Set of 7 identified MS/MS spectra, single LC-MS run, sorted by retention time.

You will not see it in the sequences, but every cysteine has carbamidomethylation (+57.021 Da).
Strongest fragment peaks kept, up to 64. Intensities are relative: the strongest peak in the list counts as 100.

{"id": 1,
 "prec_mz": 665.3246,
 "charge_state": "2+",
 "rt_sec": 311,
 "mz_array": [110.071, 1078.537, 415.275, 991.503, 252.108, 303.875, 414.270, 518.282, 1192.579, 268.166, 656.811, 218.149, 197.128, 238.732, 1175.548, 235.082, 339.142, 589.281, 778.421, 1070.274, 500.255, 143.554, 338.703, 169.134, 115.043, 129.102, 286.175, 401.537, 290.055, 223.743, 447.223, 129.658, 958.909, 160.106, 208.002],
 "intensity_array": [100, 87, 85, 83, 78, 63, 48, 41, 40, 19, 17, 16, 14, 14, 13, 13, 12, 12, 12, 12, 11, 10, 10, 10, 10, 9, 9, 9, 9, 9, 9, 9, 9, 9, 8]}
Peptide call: HNSPSGHLTHSR
Probability: 0.90
Monoisotopic mass: 1328.6334 Da; Cleavages seen: 4 of 11
Ions assigned: 500.26 -> y(4), 991.50 -> y(9), 1078.54 -> y(10) +S, 1192.58 -> y(11) +N, 252.11 -> b(2) +HN, 339.14 -> b(3) +S, 1175.55 -> y(11)-NH3, 235.08 -> b(2)-NH3, 656.81 -> p-NH3++, 110.07 -> H immonium

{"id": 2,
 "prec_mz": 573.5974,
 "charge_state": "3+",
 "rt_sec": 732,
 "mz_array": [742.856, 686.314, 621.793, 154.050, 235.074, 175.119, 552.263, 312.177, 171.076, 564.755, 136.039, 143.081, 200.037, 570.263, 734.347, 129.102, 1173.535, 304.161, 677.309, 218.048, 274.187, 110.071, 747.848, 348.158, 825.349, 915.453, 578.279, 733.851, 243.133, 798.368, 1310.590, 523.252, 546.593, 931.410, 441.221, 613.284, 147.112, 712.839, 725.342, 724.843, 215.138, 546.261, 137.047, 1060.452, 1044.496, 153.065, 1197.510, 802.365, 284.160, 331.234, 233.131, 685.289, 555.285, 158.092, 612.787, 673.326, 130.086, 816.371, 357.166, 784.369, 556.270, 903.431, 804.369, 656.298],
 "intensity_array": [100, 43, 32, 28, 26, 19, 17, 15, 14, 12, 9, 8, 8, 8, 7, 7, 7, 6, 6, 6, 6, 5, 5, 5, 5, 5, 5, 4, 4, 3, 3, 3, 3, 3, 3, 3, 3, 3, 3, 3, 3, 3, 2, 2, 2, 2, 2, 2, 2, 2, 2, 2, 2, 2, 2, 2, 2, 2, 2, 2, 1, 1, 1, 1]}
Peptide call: SM(+15.99)LESSNRLDEEHR
Probability: 0.99
Monoisotopic mass: 1717.7690 Da; Cleavages seen: 11 of 13
Ions assigned: 175.12 -> y(1) +R, 312.18 -> y(2) +H, 441.22 -> y(3) +E, 570.26 -> y(4) +E, 685.29 -> y(5) +D, 798.37 -> y(6) +L, 578.28 -> y(9)++ +SNR, 621.79 -> y(10)++ +S, 686.31 -> y(11)++ +E, 742.86 -> y(12)++ +L, 816.37 -> y(13)++ +M(+15.99), 235.07 -> b(2) +SM(+15.99), 348.16 -> b(3) +L, 158.09 -> y(1)-NH3, 612.79 -> y(10)-H2O++, 613.28 -> y(10)-NH3++, 677.31 -> y(11)-H2O++, 733.85 -> y(12)-H2O++, 734.35 -> y(12)-NH3++, 171.08 -> b(2)-CH4SO, 284.16 -> b(3)-CH4SO, 552.26 -> p-CH4SO+++, 215.14 -> internal LE-CO, 243.13 -> internal LE, 110.07 -> H immonium

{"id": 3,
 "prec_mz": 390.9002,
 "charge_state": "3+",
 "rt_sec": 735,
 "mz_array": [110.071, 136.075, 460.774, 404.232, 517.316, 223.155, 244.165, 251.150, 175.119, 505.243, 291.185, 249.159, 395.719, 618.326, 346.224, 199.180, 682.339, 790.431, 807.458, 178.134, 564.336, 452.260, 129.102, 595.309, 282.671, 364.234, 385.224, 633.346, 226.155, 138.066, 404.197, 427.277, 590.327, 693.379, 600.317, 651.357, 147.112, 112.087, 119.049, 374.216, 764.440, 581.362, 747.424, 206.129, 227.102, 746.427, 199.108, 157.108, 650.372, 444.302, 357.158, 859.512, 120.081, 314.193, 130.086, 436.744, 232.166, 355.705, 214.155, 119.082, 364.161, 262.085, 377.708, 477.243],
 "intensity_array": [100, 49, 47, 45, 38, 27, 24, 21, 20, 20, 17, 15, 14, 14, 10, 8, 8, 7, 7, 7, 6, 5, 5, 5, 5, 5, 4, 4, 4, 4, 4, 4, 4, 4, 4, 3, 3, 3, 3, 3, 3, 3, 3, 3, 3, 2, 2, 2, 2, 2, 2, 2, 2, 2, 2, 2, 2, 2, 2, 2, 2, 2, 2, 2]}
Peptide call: HLLPEHIRR
Probability: 0.99
Monoisotopic mass: 1169.6782 Da; Cleavages seen: 7 of 8
Ions assigned: 175.12 -> y(1) +R, 444.30 -> y(3) +IR, 581.36 -> y(4) +H, 291.19 -> y(4)++, 355.71 -> y(5)++ +E, 807.46 -> y(6) +P, 404.23 -> y(6)++, 460.77 -> y(7)++ +L, 517.32 -> y(8)++ +L, 251.15 -> b(2) +HL, 364.23 -> b(3) +L, 590.33 -> b(5) +PE, 157.11 -> y(1)-H2O, 314.19 -> y(2)-NH3, 427.28 -> y(3)-NH3, 564.34 -> y(4)-NH3, 282.67 -> y(4)-NH3++, 693.38 -> y(5)-NH3, 790.43 -> y(6)-NH3, 395.72 -> y(6)-NH3++, 452.26 -> y(7)-NH3++, 346.22 -> b(3)-H2O, 223.16 -> a(2), 385.22 -> p-NH3+++, 199.11 -> internal PE-CO, 227.10 -> internal PE, 364.16 -> internal PEH, 477.24 -> internal LPEH, 633.35 -> internal PEHIR, 110.07 -> H immonium, 112.09 -> R-NH3 immonium

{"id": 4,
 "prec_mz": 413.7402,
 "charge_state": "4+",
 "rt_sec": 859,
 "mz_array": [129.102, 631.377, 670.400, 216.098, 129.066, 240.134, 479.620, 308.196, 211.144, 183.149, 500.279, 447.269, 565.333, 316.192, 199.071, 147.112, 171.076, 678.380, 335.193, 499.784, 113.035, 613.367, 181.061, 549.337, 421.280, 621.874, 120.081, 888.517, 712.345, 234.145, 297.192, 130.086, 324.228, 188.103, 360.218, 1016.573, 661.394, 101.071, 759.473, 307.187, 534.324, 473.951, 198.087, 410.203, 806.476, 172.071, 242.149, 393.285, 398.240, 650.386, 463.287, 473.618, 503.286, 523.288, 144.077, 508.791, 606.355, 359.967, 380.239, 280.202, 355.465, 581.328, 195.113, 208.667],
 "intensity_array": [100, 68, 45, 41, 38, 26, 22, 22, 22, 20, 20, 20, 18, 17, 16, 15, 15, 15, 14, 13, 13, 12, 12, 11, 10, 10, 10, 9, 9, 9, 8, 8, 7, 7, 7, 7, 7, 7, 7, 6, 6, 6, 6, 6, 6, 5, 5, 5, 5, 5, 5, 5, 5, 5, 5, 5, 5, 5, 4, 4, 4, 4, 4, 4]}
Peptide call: TNPPLIQEKPAKTSK
Probability: 0.99
Monoisotopic mass: 1650.9305 Da; Cleavages seen: 13 of 14
Ions assigned: 147.11 -> y(1) +K, 234.15 -> y(2) +S, 335.19 -> y(3) +T, 463.29 -> y(4) +K, 534.32 -> y(5) +A, 631.38 -> y(6) +P, 316.19 -> y(6)++, 759.47 -> y(7) +K, 380.24 -> y(7)++, 888.52 -> y(8) +E, 1016.57 -> y(9) +Q, 508.79 -> y(9)++, 565.33 -> y(10)++ +I, 621.87 -> y(11)++ +L, 670.40 -> y(12)++ +P, 447.27 -> y(12)+++, 479.62 -> y(13)+++ +P, 359.97 -> y(13)++++, 216.10 -> b(2) +TN, 410.20 -> b(4) +PP, 523.29 -> b(5) +L, 129.10 -> y(1)-H2O, 130.09 -> y(1)-NH3, 613.37 -> y(6)-H2O, 307.19 -> y(6)-H2O++, 499.78 -> y(9)-H2O++, 500.28 -> y(9)-NH3++, 661.39 -> y(12)-H2O++, 198.09 -> b(2)-H2O, 199.07 -> b(2)-NH3, 188.10 -> a(2), 183.15 -> internal PL-CO, 195.11 -> internal PP, 211.14 -> internal PL, 242.15 -> internal IQ, 297.19 -> internal KPA, 308.20 -> internal PPL, 324.23 -> internal PLI, 398.24 -> internal PAKT, 421.28 -> internal PPLI, 549.34 -> internal PPLIQ, 581.33 -> internal PLIQE, 678.38 -> internal PPLIQE, 101.07 -> Q immonium, 360.22 -> y(13)++++ isotope

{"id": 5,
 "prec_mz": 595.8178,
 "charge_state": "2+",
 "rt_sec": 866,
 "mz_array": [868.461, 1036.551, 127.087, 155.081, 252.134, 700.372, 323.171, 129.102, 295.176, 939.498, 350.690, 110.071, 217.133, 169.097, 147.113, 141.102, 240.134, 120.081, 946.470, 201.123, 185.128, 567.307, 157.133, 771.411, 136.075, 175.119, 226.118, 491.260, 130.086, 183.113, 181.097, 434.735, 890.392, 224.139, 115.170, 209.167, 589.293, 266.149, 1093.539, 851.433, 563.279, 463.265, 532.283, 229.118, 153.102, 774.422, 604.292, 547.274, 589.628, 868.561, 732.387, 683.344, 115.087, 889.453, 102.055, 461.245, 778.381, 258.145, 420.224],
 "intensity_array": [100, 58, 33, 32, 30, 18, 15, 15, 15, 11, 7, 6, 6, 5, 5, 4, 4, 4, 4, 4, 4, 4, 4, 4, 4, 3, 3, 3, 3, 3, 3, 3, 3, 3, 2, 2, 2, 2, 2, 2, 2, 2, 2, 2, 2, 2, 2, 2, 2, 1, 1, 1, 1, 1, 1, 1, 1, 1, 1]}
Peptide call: GPPAPAPAASGAAR
Probability: 0.99
Monoisotopic mass: 1189.6204 Da; Cleavages seen: 9 of 13
Ions assigned: 175.12 -> y(1) +R, 461.25 -> y(5), 532.28 -> y(6) +A, 700.37 -> y(8) +PA, 350.69 -> y(8)++, 771.41 -> y(9) +A, 868.46 -> y(10) +P, 434.74 -> y(10)++, 939.50 -> y(11) +A, 1036.55 -> y(12) +P, 567.31 -> y(13)++ +P, 155.08 -> b(2) +GP, 252.13 -> b(3) +P, 323.17 -> b(4) +A, 420.22 -> b(5) +P, 491.26 -> b(6) +A, 683.34 -> y(8)-NH3, 851.43 -> y(10)-NH3, 127.09 -> a(2), 224.14 -> a(3), 295.18 -> a(4), 463.27 -> a(6), 141.10 -> internal PA-CO, 169.10 -> internal PA, 240.13 -> internal APA, 266.15 -> internal PPA

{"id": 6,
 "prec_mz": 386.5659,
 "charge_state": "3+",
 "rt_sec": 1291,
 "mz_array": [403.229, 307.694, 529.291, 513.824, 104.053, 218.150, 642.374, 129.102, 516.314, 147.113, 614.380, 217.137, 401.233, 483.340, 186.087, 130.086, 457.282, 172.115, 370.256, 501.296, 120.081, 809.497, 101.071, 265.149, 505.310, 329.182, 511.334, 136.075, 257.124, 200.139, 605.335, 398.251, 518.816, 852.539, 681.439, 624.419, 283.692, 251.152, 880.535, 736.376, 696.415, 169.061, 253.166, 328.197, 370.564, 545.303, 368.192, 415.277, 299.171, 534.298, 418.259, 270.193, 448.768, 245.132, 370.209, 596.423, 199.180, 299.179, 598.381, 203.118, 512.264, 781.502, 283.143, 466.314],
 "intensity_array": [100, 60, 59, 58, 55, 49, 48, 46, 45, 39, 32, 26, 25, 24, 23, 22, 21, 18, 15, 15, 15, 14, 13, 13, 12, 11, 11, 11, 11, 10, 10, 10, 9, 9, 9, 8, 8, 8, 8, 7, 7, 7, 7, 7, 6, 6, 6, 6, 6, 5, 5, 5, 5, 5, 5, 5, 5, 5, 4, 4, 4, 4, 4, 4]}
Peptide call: MLRQIIGQAK
Probability: 0.99
Monoisotopic mass: 1156.6750 Da; Cleavages seen: 8 of 9
Ions assigned: 147.11 -> y(1) +K, 218.15 -> y(2) +A, 403.23 -> y(4) +GQ, 516.31 -> y(5) +I, 457.28 -> y(8)++ +RQI, 513.82 -> y(9)++ +L, 245.13 -> b(2) +ML, 401.23 -> b(3) +R, 529.29 -> b(4) +Q, 265.15 -> b(4)++, 642.37 -> b(5) +I, 129.10 -> y(1)-H2O, 130.09 -> y(1)-NH3, 200.14 -> y(2)-H2O, 328.20 -> y(3)-H2O, 329.18 -> y(3)-NH3, 448.77 -> y(8)-NH3++, 505.31 -> y(9)-NH3++, 512.26 -> b(4)-NH3, 217.14 -> a(2), 501.30 -> a(4), 614.38 -> a(5), 186.09 -> internal GQ, 257.12 -> internal GQA, 270.19 -> internal LR, 299.17 -> internal IGQ, 370.21 -> internal IGQA, 398.25 -> internal LRQ, 511.33 -> internal LRQI, 101.07 -> Q immonium, 104.05 -> M immonium

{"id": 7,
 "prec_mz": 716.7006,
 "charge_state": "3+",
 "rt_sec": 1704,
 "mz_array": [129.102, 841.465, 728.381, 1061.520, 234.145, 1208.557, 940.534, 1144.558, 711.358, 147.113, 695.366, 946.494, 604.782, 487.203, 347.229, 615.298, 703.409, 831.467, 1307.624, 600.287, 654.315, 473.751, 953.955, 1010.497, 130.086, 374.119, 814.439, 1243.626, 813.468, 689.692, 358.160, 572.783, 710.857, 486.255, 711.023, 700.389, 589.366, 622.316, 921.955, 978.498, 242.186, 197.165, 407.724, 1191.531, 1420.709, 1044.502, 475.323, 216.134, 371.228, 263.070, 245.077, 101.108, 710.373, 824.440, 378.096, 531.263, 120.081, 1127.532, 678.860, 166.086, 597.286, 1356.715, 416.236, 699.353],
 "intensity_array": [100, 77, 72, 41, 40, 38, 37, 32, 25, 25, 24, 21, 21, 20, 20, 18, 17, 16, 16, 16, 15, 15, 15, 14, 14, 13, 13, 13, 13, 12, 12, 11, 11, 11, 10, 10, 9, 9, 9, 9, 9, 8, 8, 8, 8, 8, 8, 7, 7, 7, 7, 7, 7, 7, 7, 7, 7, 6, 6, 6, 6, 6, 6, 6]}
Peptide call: KLEDEILVM(+15.99)DDQNNKLSK
Probability: 0.99
Monoisotopic mass: 2147.0780 Da; Cleavages seen: 17 of 17
Ions assigned: 147.11 -> y(1) +K, 234.15 -> y(2) +S, 347.23 -> y(3) +L, 475.32 -> y(4) +K, 589.37 -> y(5) +N, 703.41 -> y(6) +N, 831.47 -> y(7) +Q, 416.24 -> y(7)++, 946.49 -> y(8) +D, 473.75 -> y(8)++, 1061.52 -> y(9) +D, 531.26 -> y(9)++, 1208.56 -> y(10) +M(+15.99), 604.78 -> y(10)++, 1307.62 -> y(11) +V, 654.32 -> y(11)++, 1420.71 -> y(12) +L, 710.86 -> y(12)++, 953.96 -> y(16)++, 1010.50 -> y(17)++ +L, 242.19 -> b(2) +KL, 371.23 -> b(3) +E, 486.26 -> b(4) +D, 615.30 -> b(5) +E, 728.38 -> b(6) +I, 841.47 -> b(7) +L, 940.53 -> b(8) +V, 129.10 -> y(1)-H2O, 130.09 -> y(1)-NH3, 216.13 -> y(2)-H2O, 814.44 -> y(7)-NH3, 407.72 -> y(7)-NH3++, 1044.50 -> y(9)-NH3, 1144.56 -> y(10)-CH4SO, 1191.53 -> y(10)-NH3, 572.78 -> y(10)-CH4SO++, 1243.63 -> y(11)-CH4SO, 622.32 -> y(11)-CH4SO++, 1356.72 -> y(12)-CH4SO, 678.86 -> y(12)-CH4SO++, 921.96 -> y(16)-CH4SO++, 978.50 -> y(17)-CH4SO++, 597.29 -> b(5)-H2O, 710.37 -> b(6)-H2O, 711.36 -> b(6)-NH3, 824.44 -> b(7)-NH3, 101.11 -> a(1), 700.39 -> a(6), 813.47 -> a(7), 695.37 -> p-CH4SO+++, 711.02 -> p-NH3+++, 245.08 -> internal ED, 263.07 -> internal M(+15.99)D, 358.16 -> internal LED, 374.12 -> internal EDE, 378.10 -> internal M(+15.99)DD, 487.20 -> internal LEDE

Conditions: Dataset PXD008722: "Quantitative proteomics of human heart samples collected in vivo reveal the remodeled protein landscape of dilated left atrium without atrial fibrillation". This one is from Homo sapiens. Conditions of this sample: material: right atrium biopsy; clinical group: mitral valve regurgitation; fraction: 6. The protease used was trypsin. Acquisition: HCD on Q Exactive.